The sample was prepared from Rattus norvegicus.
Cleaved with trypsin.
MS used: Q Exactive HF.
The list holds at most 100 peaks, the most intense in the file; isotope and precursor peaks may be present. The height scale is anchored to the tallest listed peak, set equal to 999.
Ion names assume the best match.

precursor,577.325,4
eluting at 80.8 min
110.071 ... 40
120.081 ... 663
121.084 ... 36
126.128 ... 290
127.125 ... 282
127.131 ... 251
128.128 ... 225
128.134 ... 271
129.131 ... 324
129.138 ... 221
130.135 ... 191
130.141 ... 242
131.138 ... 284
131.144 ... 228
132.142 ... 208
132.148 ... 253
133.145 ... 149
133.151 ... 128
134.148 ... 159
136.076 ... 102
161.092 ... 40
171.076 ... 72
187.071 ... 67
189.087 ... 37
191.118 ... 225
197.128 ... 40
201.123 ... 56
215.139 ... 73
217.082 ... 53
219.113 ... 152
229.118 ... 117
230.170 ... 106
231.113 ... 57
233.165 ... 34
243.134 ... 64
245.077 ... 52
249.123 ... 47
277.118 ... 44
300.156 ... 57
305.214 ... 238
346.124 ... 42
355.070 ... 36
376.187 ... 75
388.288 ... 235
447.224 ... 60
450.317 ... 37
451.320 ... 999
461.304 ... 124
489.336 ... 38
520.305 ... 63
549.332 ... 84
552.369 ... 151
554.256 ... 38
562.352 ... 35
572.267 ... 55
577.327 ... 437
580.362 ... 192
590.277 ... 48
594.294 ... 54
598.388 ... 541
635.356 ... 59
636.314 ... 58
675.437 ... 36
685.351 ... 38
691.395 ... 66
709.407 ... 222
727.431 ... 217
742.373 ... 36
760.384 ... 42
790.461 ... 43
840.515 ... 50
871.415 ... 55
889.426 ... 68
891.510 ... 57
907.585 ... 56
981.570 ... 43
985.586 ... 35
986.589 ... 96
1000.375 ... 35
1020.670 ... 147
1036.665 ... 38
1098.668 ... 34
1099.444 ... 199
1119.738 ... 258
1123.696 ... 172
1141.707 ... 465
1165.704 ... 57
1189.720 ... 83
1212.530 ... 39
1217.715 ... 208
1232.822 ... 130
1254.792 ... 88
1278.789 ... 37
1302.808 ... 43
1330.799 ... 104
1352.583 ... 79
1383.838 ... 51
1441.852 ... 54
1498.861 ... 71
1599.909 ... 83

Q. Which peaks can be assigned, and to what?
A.
120.08: imm. F
121.08: imm. F iso1
126.13: reporter
127.13: reporter
127.13: reporter
128.13: reporter
128.13: reporter
129.13: reporter
129.14: reporter
130.14: reporter
130.14: reporter
131.14: reporter
131.14: reporter
132.14: reporter
132.15: reporter
133.15: reporter
133.15: reporter
134.15: reporter
191.12: a2
219.11: b2
305.21: cleaved tag
346.12: int(TDE)
376.19: int(FVE)
447.22: b4
451.32: y1
562.35: y2-H2O
577.33: p^4
580.36: y2
594.29: b5
675.44: int(EIK(+304.21))
691.40: y3-H2O
709.41: y3
790.46: int(DEIK(+304.21))
1123.70: y4-H2O
1141.71: y4
1254.79: y5
1383.84: y6
1498.86: y7
1599.91: y8

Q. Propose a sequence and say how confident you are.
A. AFVEFLTDEIK(+304.21)EEK(+304.21) [almost certain, 99%]

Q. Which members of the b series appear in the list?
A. b2, b4 and b5.

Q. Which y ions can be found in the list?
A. y1, y2, y3, y4, y5, y6, y7 and y8.